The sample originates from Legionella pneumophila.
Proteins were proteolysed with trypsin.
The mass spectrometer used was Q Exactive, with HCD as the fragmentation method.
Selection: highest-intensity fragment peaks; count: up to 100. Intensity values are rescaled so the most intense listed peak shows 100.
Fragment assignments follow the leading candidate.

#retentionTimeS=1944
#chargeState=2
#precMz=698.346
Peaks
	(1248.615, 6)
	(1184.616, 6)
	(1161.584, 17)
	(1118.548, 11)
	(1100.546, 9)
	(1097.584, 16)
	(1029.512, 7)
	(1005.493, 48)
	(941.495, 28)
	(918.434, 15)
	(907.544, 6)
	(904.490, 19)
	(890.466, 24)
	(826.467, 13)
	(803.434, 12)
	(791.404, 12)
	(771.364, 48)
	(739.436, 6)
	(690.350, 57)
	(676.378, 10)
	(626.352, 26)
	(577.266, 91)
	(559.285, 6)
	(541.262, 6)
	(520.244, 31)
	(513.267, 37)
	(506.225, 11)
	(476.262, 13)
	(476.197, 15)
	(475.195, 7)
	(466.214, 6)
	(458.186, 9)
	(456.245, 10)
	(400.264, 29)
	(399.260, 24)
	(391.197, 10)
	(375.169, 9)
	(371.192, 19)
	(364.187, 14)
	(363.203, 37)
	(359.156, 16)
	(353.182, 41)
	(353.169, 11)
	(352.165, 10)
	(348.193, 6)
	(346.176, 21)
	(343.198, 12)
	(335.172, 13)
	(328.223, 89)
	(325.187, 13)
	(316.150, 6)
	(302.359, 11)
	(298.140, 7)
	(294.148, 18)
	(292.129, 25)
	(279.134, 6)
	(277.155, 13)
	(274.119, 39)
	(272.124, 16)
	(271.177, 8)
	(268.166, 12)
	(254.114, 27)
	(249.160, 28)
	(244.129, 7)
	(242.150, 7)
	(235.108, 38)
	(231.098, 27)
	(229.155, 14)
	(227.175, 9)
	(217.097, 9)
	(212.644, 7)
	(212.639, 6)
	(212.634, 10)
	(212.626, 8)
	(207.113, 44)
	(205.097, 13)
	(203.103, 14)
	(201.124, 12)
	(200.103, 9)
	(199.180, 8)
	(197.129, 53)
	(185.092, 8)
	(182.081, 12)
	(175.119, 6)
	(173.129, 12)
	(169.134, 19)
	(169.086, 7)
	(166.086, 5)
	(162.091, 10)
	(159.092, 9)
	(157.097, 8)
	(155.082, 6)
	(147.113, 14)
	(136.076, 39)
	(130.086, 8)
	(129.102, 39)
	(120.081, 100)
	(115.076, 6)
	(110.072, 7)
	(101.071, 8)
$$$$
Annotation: 147.11: y(1) +K | 294.15: y(2) +M(ox) | 520.24: y(4) +PE | 577.27: y(5) +G | 690.35: y(6) +L | 803.43: y(7) +I | 890.47: y(8) +S | 1005.49: y(9) +D | 1161.58: y(11) +GV | 1248.62: y(12) +S | 235.11: b(2) +FS | 292.13: b(3) +G | 391.20: b(4) +V | 506.23: b(5) +D | 129.10: y(1)-H2O | 130.09: y(1)-NH3 | 456.25: y(4)-CH4SO | 513.27: y(5)-CH4SO | 626.35: y(6)-CH4SO | 739.44: y(7)-CH4SO | 826.47: y(8)-CH4SO | 941.50: y(9)-CH4SO | 1097.58: y(11)-CH4SO | 1184.62: y(12)-CH4SO | 217.10: b(2)-H2O | 274.12: b(3)-H2O | 207.11: a(2) | 363.20: a(4) | 244.13: internal SGV | 268.17: internal LGP | 272.12: internal GVD | 298.14: internal DSI-H2O | 316.15: internal DSI | 359.16: internal SGVD | 120.08: imm F
Potential peptides:
  FSGVDSILGPEM(ox)K [very high, 99%]
Modified residues: oxidation on M12; Backbone bonds with an ion: 11 of 12; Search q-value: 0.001; Organism: Legionella pneumophila; Order not shown by the fragments: P10-E11